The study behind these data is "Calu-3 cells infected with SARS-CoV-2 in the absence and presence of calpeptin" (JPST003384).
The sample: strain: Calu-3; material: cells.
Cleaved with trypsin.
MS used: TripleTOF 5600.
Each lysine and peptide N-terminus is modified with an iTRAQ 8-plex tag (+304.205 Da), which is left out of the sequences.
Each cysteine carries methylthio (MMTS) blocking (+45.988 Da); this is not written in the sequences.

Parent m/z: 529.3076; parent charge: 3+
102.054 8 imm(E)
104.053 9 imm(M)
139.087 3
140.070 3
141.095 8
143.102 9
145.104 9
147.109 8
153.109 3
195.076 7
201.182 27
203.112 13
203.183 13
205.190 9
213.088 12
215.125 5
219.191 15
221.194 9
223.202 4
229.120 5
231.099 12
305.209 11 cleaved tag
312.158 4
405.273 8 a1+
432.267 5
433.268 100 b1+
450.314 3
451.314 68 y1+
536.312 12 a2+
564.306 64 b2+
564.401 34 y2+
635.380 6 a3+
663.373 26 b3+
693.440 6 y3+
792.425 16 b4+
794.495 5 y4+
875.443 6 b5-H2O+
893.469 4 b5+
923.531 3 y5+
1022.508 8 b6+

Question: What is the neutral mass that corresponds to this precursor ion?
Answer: The neutral mass is 1584.901 Da, from (m/z − 1.00728) × 3.

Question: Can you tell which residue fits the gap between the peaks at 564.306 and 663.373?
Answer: The two peaks differ by 99.067; this matches valine (V), residue mass 99.068.

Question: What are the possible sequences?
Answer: QMVETELK
How sure: very high, 99%

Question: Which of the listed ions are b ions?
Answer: b1, b2, b3, b4, b5 and b6.

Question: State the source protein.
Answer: 14-3-3 protein epsilon (YWHAE, P62258), residues 87 to 94.

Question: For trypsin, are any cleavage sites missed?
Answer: No.